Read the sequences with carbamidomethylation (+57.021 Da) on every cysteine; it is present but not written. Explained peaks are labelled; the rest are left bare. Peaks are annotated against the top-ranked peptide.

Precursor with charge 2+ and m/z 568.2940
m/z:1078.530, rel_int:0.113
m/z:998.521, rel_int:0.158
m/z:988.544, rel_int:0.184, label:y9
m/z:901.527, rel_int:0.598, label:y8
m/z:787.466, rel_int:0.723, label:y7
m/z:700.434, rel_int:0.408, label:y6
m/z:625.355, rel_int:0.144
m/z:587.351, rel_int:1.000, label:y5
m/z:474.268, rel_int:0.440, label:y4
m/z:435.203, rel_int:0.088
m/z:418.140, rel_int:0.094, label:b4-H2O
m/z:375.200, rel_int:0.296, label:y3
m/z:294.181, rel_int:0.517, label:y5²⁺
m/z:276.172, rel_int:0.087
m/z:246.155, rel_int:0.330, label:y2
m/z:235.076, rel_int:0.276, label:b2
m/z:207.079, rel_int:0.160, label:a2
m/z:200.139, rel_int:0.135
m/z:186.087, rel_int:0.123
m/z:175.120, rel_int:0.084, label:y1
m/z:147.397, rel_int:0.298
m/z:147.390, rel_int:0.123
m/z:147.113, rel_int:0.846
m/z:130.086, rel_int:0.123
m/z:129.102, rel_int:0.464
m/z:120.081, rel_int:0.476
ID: M[Oxidation]SNSILVEAR - near certain
Modified residues: oxidation on M1
Error: +2.8 ppm
Bonds covered: 9 of 9
From protein: Uncharacterized protein KIAA2013 homolog (LOC113502841, A0A7E5WJR9)
Residues: 257-266
Measured neutral mass: 1134.573 Da
Order taken from the database: none

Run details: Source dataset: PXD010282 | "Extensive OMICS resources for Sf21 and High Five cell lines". Species in the dataset: Spodoptera frugiperda and Trichoplusia ni. Conditions of this sample: strain: High Five; material: cells; extract: tryptic peptides, high pH reversed-phase prefractionated; method: MaxQuant Andromeda peak list, HCD FTMS. The protease here was trypsin. The software merged each recognised isotope cluster into one peak at charge 1.